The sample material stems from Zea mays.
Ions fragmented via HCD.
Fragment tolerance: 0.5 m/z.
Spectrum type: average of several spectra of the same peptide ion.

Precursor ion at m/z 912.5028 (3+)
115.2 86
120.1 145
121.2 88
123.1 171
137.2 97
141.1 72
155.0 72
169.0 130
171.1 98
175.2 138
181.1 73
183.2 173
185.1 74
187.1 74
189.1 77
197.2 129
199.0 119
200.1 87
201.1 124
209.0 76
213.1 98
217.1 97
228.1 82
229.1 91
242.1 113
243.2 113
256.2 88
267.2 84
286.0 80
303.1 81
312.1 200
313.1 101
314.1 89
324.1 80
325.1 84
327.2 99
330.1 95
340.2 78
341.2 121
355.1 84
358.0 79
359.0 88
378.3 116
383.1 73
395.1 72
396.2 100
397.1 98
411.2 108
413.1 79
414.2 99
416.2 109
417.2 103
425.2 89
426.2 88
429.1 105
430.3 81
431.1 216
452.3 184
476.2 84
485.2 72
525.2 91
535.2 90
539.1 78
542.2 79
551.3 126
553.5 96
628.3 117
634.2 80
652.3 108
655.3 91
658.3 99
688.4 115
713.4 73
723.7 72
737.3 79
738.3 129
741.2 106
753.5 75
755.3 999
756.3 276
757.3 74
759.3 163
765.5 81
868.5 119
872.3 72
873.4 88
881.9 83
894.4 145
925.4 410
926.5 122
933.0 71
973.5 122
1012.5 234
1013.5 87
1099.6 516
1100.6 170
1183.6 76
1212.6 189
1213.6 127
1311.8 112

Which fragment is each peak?
y1 at 175.2; y2 at 303.1; y5 at 658.3; y6 at 755.3; y6^2+ at 378.3; y7 at 868.5; y8 at 925.4; y9 at 1012.5; y10 at 1099.6; y11 at 1212.6; y12 at 1311.8; y16^2+ at 881.9; y17^2+ at 933.0; b2 at 217.1; b3 at 330.1; b6 at 688.4; b7 at 759.3; b8 at 872.3; b9 at 973.5; b11 at 1183.6; y2-NH3 at 286.0; y6-H2O at 737.3; y6-NH3 at 738.3; b2-H2O at 199.0; b3-H2O at 312.1; b5-H2O at 542.2; b7-H2O at 741.2; b14-H2O^2+ at 753.5; a2 at 189.1; b4 or y3 at 431.1; y6 isotope at 756.3; y8 isotope at 926.5; y9 isotope at 1013.5; y10 isotope at 1100.6; y11 isotope at 1213.6

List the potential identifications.
DTITEQAITPLIQVLSSGLPNLQQR, secure, 99%

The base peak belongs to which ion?
The ion y6 accounts for m/z 755.3: the last 6 residues (PNLQQR), charge 1+.

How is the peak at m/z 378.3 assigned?
The ion observed at m/z 378.3 is y6^2+. It represents the last 6 residues (PNLQQR), charge 2+.

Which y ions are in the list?
y1, y2, y5, y6, y7, y8, y9, y10, y11, y12, y16 and y17.

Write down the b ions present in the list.
b2, b3, b6, b7, b8, b9 and b11.